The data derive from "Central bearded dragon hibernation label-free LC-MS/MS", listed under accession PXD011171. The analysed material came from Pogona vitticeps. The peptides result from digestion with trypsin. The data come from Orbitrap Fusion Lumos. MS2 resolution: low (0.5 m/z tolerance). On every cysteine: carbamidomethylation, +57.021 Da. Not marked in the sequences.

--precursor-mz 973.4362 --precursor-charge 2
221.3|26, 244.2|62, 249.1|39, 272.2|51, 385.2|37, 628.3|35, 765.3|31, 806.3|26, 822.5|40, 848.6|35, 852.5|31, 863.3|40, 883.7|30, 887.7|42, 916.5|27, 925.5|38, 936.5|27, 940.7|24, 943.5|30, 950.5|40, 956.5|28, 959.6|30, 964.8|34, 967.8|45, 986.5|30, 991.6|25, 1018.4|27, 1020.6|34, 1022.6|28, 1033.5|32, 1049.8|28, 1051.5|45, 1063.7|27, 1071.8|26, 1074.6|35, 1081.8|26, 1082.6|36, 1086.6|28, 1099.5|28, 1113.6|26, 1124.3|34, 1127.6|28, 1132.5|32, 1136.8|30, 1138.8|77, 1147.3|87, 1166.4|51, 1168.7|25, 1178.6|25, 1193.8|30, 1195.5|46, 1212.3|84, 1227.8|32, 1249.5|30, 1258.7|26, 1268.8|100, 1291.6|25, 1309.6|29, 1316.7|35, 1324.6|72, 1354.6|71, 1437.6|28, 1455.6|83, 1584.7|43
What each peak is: [(221.3, "a2"), (249.1, "b2"), (806.3, "y6"), (863.3, "y7"), (950.5, "y8"), (964.8, "prec-H2O++"), (1051.5, "y9"), (1166.4, "y10"), (1249.5, "y11-H2O"), (1354.6, "y12"), (1437.6, "y13-H2O"), (1455.6, "y13"), (1584.7, "y14")]
Ranked matches:
  TFLETSTDTSGTNEWEK (99%)
Precursor mass error: -0.5 ppm
Matched intensity: 23%
Bonds covered: 9 of 16
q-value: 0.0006
From protein: Band 4.1-like protein 3 isoform X1 (EPB41L3, A0A6J0TT08)
Residues: 782-798
Organism: Pogona vitticeps
Measured neutral mass: 1944.858 Da